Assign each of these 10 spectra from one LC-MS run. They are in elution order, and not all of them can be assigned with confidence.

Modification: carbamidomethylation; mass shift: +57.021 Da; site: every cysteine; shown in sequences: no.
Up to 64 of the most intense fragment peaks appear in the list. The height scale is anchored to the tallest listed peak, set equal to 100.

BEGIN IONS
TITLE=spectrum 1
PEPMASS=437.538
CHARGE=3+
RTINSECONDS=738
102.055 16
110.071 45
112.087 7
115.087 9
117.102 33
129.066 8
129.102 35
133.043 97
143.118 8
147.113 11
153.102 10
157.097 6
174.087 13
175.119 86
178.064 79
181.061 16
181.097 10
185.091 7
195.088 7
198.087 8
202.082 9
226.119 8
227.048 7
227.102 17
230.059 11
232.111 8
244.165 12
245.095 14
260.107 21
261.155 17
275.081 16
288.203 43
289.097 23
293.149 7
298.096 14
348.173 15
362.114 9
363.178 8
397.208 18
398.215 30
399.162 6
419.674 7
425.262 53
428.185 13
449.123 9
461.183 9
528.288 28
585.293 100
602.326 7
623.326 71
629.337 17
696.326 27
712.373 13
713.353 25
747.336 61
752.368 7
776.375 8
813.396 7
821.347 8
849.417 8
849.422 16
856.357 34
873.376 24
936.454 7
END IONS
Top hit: VCNSPEPQHGGK with an M+1 precursor
Certainty: 99%
Runners-up: none
Theoretical neutral mass: 1308.5881 Da
What each peak is: 102.055 imm E, 110.071 imm H, 129.102 y1-H2O, 133.043 imm C(cam), 147.113 y1, 232.111 a2, 260.107 b2, 261.155 y3, 398.215 y4, 461.183 b4, 623.326 y6, 752.368 y7, 849.422 y8, 936.454 y9

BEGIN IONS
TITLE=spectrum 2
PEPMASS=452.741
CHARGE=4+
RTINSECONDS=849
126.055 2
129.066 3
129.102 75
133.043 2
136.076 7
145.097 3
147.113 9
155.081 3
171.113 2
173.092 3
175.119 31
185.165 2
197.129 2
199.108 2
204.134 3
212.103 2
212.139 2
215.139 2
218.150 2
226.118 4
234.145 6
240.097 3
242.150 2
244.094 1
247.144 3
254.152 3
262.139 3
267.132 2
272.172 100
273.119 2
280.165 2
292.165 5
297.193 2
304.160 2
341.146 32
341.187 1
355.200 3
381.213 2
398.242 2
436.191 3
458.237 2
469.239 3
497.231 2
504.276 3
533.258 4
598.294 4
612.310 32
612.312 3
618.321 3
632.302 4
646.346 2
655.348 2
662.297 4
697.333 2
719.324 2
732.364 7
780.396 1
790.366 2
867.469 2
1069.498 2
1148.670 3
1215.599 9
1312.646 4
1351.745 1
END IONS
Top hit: AKPTPPPSRPSGTPSSDK with an M+1 precursor
Certainty: 90%
Runners-up: none
Theoretical neutral mass: 1805.9272 Da
What each peak is: 129.102 y1-H2O, 147.113 y1, 262.139 y2, 267.132 y5^2, 280.165 b3-NH3, 297.193 b3, 381.213 b4-NH3, 398.242 b4, 533.258 y5, 1215.599 y12, 1312.646 y13

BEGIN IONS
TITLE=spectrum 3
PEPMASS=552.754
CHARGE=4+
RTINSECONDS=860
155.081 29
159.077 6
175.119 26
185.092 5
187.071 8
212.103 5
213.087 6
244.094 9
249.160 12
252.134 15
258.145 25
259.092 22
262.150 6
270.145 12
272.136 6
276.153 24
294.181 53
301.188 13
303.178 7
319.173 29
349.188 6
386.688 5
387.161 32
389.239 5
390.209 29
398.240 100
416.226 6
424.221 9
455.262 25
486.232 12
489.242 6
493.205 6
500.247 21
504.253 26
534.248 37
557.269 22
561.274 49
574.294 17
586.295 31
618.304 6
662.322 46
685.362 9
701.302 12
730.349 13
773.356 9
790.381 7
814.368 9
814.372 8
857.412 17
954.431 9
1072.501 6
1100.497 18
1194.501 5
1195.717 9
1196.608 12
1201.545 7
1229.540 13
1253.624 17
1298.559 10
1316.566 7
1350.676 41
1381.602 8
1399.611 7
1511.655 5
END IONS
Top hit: RDDLGKGDNEESTQTGNAGSR with an M+1 precursor
Certainty: 99%
Runners-up: none
Theoretical neutral mass: 2205.9846 Da
What each peak is: 175.119 y1, 262.150 y2, 272.136 b2, 319.173 y3, 386.688 y8-H2O^2, 387.161 b3, 390.209 y4, 486.232 b9^2, 500.247 b4, 504.253 y5, 557.269 b5, 561.274 y6, 662.322 y7, 685.362 b6, 790.381 y8, 857.412 b8, 954.431 b9-NH3, 1072.501 a10, 1100.497 b10, 1201.545 a11, 1229.540 b11, 1298.559 b12-H2O, 1316.566 b12, 1399.611 b13-H2O

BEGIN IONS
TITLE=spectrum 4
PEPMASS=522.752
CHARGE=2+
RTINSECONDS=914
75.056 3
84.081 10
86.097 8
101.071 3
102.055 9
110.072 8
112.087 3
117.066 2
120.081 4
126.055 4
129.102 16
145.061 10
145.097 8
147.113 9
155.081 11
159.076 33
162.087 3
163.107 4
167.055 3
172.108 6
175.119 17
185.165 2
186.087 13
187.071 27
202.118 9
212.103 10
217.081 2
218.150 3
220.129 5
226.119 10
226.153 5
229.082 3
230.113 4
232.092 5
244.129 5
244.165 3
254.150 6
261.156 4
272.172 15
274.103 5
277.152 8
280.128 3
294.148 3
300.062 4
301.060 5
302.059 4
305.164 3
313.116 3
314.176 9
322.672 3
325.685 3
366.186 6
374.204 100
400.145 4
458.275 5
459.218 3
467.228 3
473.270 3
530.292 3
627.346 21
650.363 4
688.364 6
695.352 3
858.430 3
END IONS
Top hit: GESGSPGVP[+15.9949]GGK
Certainty: 50%
Runners-up: none
What each peak is: 84.081 imm K-NH3, 102.055 imm E, 117.066 SG-CO internal, 129.102 y1-H2O, 145.061 SG internal, 147.113 y1, 155.081 PG internal, 159.076 a2, 187.071 b2, 217.081 ES internal, 232.092 SGS internal, 244.129 y3-NH3, 254.150 PGV internal, 261.156 y3, 274.103 b3, 313.116 b4-H2O, 314.176 y7^2, 374.204 y4, 400.145 b5-H2O, 473.270 y5, 530.292 y6, 627.346 y7, 858.430 y10

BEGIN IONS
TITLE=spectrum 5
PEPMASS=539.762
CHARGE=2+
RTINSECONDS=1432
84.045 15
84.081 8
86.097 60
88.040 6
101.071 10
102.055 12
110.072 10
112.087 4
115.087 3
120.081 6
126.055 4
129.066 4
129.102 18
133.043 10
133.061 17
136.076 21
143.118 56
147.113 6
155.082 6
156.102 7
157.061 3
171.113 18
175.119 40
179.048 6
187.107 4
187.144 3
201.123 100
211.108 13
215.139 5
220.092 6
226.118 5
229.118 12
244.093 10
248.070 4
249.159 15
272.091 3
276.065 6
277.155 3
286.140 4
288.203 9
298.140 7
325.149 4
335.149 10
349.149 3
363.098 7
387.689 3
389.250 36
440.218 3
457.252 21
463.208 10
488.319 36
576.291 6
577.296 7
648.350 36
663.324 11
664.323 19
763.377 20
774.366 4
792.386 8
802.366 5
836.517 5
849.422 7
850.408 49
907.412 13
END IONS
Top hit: GLDQSLQCR with an M+2 precursor
Certainty: 80%
Runners-up: none
What each peak is: 84.045 imm Q-NH3, 86.097 imm L/I, 88.040 imm D, 101.071 imm Q, 112.087 imm R-NH3, 133.043 imm C(cam), 143.118 a2, 171.113 b2, 175.119 y1, 286.140 b3, 335.149 y2, 463.208 y3, 576.291 y4, 577.296 y4 isotope, 663.324 y5, 664.323 y5 isotope

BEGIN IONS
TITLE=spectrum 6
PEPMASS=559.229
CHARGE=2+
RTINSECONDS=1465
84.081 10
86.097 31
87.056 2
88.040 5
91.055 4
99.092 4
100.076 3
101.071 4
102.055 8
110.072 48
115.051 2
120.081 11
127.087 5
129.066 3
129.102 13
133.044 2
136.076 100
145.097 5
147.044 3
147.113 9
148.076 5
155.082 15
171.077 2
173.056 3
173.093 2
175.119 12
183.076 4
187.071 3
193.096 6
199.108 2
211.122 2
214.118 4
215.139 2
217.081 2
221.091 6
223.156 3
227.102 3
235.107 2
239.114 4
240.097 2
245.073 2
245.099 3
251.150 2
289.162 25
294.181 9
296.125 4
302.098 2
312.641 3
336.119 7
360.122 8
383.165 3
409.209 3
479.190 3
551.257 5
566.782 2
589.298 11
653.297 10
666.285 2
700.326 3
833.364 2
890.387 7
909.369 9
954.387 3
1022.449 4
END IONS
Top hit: YGDEPM[+15.9949]DFK
Certainty: 80%
Runners-up: YGDEP[+15.9949]MDFK (prob. 10%)
What each peak is (first sequence): 84.081 imm K-NH3, 88.040 imm D, 102.055 imm E, 120.081 imm F, 129.102 y1-H2O, 136.076 imm Y, 147.113 y1, 193.096 a2, 221.091 b2, 294.181 y2, 302.098 GDE internal, 336.119 b3, 360.122 PM[+15.9949]D internal, 409.209 y3, 589.298 y5-CH4SO, 653.297 y5, 833.364 y7-CH4SO, 890.387 y8-CH4SO, 954.387 y8

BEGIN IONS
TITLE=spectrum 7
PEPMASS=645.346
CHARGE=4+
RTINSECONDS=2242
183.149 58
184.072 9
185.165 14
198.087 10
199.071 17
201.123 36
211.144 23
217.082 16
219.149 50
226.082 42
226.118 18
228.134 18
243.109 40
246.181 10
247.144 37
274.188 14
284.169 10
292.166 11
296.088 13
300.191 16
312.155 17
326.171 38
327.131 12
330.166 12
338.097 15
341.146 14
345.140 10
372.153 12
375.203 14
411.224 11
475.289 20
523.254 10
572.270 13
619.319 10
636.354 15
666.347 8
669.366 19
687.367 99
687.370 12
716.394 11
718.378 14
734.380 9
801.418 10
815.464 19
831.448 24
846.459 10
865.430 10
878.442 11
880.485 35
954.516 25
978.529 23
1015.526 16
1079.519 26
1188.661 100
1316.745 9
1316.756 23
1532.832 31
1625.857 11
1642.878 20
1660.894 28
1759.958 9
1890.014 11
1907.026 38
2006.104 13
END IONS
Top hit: NQESLVFVQTDKPIYKPDQTVK with an M+1 precursor
Certainty: 99%
Runners-up: none
Theoretical neutral mass: 2576.3486 Da
What each peak is: 183.149 PI-CO internal, 199.071 ES-H2O internal, 201.123 SL internal, 211.144 PI internal, 217.082 ES internal, 219.149 VF-CO internal, 226.082 b2-NH3, 228.134 VQ internal, 243.109 b2, 246.181 y2, 247.144 VF internal, 292.166 YK internal, 300.191 SLV internal, 312.155 ESL-H2O internal, 327.131 QES-H2O internal, 330.166 ESL internal, 341.146 PDQ internal, 345.140 QES internal, 372.153 b3, 375.203 FVQ internal, 475.289 y4, 572.270 b5, 636.354 y16^3, 669.366 y17^3, 687.367 y6, 716.394 y12^2, 815.464 y7, 880.485 y15^2, 978.529 y8, 1188.661 y10, 1316.756 y11, 1532.832 y13, 1642.878 y14-H2O, 1660.894 y14, 1759.958 y15, 1890.014 y16-NH3, 1907.026 y16, 2006.104 y17

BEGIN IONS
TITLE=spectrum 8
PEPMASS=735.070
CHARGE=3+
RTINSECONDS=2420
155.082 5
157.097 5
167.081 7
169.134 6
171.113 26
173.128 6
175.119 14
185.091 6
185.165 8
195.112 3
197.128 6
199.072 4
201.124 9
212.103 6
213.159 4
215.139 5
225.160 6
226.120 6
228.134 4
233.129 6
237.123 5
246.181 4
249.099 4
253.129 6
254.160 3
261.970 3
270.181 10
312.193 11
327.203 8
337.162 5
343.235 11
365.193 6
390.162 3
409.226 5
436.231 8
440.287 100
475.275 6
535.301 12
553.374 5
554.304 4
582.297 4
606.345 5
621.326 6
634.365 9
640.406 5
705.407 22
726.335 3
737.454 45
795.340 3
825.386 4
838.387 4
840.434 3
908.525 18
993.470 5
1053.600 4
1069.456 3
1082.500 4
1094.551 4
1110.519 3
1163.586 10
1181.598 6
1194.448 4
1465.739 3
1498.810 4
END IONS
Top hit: VAVVQHAPYESLGNPSLPPVK with an M+1 precursor
Certainty: 99%
Runners-up: none
Theoretical neutral mass: 2201.1845 Da
What each peak is: 157.097 PS-CO internal, 167.081 PS-H2O internal, 169.134 PV-CO internal, 171.113 b2, 173.128 SL-CO internal, 185.091 PS internal, 195.112 PP internal, 197.128 PV internal, 201.124 SL internal, 212.103 NP internal, 228.134 VQ internal, 246.181 y2, 270.181 b3, 312.193 y6-NH3^2, 327.203 VVQ internal, 337.162 QHA internal, 343.235 y3, 365.193 VQH internal, 436.231 VQHA internal, 440.287 y4, 553.374 y5, 582.297 b11-H2O^2, 634.365 b6, 640.406 y6, 705.407 b7, 737.454 y7, 908.525 y9, 1094.551 b10, 1163.586 b11-H2O, 1181.598 b11, 1465.739 b14

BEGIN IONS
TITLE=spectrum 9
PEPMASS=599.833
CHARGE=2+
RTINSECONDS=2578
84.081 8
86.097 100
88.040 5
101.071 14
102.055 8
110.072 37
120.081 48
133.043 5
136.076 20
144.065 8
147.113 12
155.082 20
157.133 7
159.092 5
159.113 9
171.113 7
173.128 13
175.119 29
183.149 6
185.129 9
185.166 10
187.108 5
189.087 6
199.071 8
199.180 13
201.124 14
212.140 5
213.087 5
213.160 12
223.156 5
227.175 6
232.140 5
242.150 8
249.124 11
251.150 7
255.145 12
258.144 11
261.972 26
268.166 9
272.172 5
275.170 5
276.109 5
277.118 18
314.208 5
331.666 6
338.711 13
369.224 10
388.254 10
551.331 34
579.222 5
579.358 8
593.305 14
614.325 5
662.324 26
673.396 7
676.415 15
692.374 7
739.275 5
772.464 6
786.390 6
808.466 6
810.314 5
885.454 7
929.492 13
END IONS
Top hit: LGVPGLPGYP[+15.9949]GR
Certainty: 20%
Runners-up: LGVPGLP[+15.9949]GYPGR (prob. 20%)
What each peak is (first sequence): 86.097 imm L/I, 136.076 imm Y, 171.113 b2, 175.119 y1, 232.140 y2, 268.166 PGL internal, 331.666 y6^2, 662.324 y6, 673.396 b8-H2O, 929.492 y9

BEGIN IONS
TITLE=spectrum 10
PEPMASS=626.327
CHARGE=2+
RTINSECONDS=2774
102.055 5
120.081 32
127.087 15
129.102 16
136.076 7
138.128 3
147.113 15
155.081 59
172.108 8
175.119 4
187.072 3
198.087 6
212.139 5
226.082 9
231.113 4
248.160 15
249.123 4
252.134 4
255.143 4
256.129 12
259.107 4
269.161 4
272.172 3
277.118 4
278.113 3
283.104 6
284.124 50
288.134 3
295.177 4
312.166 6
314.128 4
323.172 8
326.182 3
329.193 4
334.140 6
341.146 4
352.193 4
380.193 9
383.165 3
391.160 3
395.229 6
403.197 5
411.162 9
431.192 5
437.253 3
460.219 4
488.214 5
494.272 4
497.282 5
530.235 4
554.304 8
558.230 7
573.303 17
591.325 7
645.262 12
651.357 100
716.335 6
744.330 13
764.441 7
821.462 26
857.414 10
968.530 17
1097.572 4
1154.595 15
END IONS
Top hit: PGEFGLPGPAGPR
Certainty: 99%
Runners-up: none
Theoretical neutral mass: 1250.6408 Da
What each peak is: 102.055 imm E, 120.081 imm F, 127.087 a2, 155.081 b2, 175.119 y1, 187.072 GE internal, 249.123 EF-CO internal, 252.134 PGP internal, 255.143 y2-NH3, 256.129 a3, 259.107 EF-H2O internal, 272.172 y2, 277.118 EF internal, 284.124 b3, 312.166 y3-NH3, 323.172 PGPA internal, 326.182 y7^2, 329.193 y3, 334.140 GEF internal, 380.193 PGPAG internal, 391.160 GEFG internal, 403.197 a4, 431.192 b4, 460.219 a5, 488.214 b5, 497.282 y5, 554.304 y6, 651.357 y7, 764.441 y8, 821.462 y9, 968.530 y10, 1097.572 y11, 1154.595 y12

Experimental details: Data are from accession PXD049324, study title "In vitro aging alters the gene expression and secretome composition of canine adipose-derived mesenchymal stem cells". The specimen is from Canis lupus familiaris. The study asks how in vitro aging (serial passaging) of canine adipose-derived mesenchymal stem cells changes their gene expression and secretome. Conditioned serum-free medium was collected from cells of six donors at passages 3 and 6 and analysed by LC-MS/MS proteomics. Conditions of this sample: strain: adipose-derived mesenchymal stem cells; material: secretome (conditioned culture medium); health: healthy donor; medium: serum-free DMEM low glucose, 48 h; extract: TCA/deoxycholate protein precipitation, trypsin digest. Protein cleavage by trypsin. MS used: Q Exactive Plus.